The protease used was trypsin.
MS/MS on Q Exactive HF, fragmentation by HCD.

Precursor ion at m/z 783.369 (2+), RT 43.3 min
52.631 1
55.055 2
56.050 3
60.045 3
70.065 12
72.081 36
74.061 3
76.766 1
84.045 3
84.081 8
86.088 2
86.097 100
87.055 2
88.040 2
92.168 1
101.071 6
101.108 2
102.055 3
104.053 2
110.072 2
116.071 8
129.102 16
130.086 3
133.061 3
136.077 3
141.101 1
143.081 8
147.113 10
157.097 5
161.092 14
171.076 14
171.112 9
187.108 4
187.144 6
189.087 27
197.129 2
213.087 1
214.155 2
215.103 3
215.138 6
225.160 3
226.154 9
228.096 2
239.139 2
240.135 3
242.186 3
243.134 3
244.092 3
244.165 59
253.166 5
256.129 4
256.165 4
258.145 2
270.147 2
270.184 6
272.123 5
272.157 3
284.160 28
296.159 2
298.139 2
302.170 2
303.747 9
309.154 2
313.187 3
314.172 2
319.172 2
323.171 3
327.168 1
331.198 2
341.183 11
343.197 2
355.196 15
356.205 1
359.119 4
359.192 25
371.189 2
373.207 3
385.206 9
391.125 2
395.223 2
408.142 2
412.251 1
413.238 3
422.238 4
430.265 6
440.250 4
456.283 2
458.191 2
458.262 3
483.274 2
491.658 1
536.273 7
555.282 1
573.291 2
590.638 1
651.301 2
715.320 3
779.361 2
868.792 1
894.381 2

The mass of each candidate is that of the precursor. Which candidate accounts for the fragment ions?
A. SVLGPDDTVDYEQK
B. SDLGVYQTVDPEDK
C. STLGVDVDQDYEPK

Answer: C, STLGVDVDQDYEPK. Count of matched b and y ions: 2 for A, 1 for B and 12 for C.

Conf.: confident
Explained peaks: y1 = 147.113; y2 = 244.165; y3 = 373.207; y4 = 536.273; y5 = 651.301; y6 = 779.361; y7 = 894.381; b2 = 189.087; b3 = 302.170; b4 = 359.192; b5 = 458.262; b6 = 573.291; y1-H2O = 129.102; y1-NH3 = 130.086; y2-H2O = 226.154; y3-H2O = 355.196; b2-H2O = 171.076; b3-H2O = 284.160; b4-H2O = 341.183; b5-H2O = 440.250; b6-H2O = 555.282; a1 = 60.045; a2 = 161.092; a4 = 331.198; a5 = 430.265; int(GV) = 157.097; int(LG) = 171.112; int(VD-CO) = 187.108; int(TL-CO) = 187.144; int(TL-H2O) = 197.129; int(VD) = 215.103; int(TL) = 215.138; int(DQ) = 244.092; int(LGV) = 270.184; int(GVD) = 272.123; int(VDV) = 314.172; int(DQD) = 359.119; int(GVDV) = 371.189; int(LGVD) = 385.206; int(DYE) = 408.142; int(DVDQ) = 458.191; P immonium = 70.065; V immonium = 72.081; T immonium = 74.061; E-H2O immonium = 84.045; K-NH3 immonium = 84.081; L/I immonium = 86.097; D immonium = 88.040; Q immonium = 101.071; K immonium = 101.108; E immonium = 102.055; Y immonium = 136.077